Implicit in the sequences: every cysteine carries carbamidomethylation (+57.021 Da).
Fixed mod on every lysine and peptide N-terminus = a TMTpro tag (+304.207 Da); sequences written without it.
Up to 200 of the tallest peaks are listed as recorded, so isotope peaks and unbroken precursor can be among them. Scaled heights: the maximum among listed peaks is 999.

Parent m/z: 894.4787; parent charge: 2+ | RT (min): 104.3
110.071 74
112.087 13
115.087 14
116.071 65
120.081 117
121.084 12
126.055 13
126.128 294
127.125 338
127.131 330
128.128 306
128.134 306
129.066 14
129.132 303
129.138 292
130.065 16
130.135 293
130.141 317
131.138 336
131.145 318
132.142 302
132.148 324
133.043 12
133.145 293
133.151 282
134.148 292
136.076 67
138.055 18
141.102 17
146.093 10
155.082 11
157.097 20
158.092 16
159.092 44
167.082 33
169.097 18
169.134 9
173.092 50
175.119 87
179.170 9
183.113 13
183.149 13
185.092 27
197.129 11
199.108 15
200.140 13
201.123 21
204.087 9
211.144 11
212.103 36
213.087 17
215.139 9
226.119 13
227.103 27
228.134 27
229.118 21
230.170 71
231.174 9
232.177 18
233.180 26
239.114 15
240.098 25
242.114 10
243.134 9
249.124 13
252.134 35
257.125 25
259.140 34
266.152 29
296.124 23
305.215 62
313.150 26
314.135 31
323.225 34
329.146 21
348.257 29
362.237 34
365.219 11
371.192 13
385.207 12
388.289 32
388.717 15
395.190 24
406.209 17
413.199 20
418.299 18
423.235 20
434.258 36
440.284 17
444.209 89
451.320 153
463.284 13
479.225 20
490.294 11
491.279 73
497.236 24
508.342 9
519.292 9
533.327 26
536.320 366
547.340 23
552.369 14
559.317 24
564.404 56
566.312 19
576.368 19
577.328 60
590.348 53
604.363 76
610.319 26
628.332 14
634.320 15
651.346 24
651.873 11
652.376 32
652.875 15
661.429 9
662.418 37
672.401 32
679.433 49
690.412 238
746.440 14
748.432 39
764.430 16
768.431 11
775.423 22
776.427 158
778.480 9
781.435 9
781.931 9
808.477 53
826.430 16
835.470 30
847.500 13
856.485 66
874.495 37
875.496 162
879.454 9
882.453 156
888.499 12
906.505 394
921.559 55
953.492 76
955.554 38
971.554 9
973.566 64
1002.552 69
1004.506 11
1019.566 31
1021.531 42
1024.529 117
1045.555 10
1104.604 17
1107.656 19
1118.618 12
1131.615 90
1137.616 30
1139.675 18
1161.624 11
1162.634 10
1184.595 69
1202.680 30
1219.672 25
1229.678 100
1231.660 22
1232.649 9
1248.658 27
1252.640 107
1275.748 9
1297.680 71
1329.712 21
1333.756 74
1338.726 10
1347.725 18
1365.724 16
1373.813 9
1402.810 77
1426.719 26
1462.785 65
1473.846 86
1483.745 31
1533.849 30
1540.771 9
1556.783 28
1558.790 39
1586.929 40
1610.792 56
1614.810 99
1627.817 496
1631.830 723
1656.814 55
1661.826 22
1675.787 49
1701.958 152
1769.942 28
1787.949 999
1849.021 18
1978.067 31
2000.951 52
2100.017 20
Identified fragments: 175.119 = y1 +R, 423.235 = y3 +FT, 536.320 = y4 +L, 651.346 = y5 +D, 764.430 = y6 +I, 835.470 = y7 +A, 906.505 = y8 +A, 1021.531 = y9 +D, 1184.595 = y10 +Y, 1297.680 = y11 +I, 1426.719 = y12 +E, 362.237 = b1 +G, 491.279 = b2 +E, 604.363 = b3 +I, 882.453 = b5 +YD, 953.492 = b6 +A, 1024.529 = b7 +A, 1137.616 = b8 +I, 1252.640 = b9 +D, 1365.724 = b10 +L, 158.092 = y1-NH3, 259.140 = y2-NH3, 406.209 = y3-NH3, 519.292 = y4-NH3, 634.320 = y5-NH3, 888.499 = y8-H2O, 1004.506 = y9-NH3, 1347.725 = b10-H2O, 463.284 = a2, 576.368 = a3, 1787.949 = prec, 371.192 = int(DAAI), 112.087 = imm(R-NH3), 120.081 = imm(F), 136.076 = imm(Y), 305.215 = cleaved tag, 126.128 = reporter, 127.125 = reporter, 127.131 = reporter, 128.128 = reporter, 128.134 = reporter, 129.132 = reporter, 129.138 = reporter, 130.135 = reporter, 130.141 = reporter, 131.138 = reporter, 131.145 = reporter, 132.142 = reporter, 132.148 = reporter, 133.145 = reporter, 133.151 = reporter, 134.148 = reporter, 121.084 = imm(F)+i
Leading candidate: GEIYDAAIDLFTR - 99%
Modifications: only the fixed ones | Elemental formula: C75[13C]7H127N17[15N]2O25 | Monoisotopic mass: 1786.9426 Da | Explained intensity: 58% | Observed mass: 1786.943 Da | Residues whose order the peaks leave open: F11-T12

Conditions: Origin (species): Rattus norvegicus. Conditions of this sample: material: hippocampus; time: young adult (8 weeks old at start); tmt mix: ethanol gavage and water gavage rats; fraction: 3. The sample was digested using trypsin. Spectra from Q Exactive HF.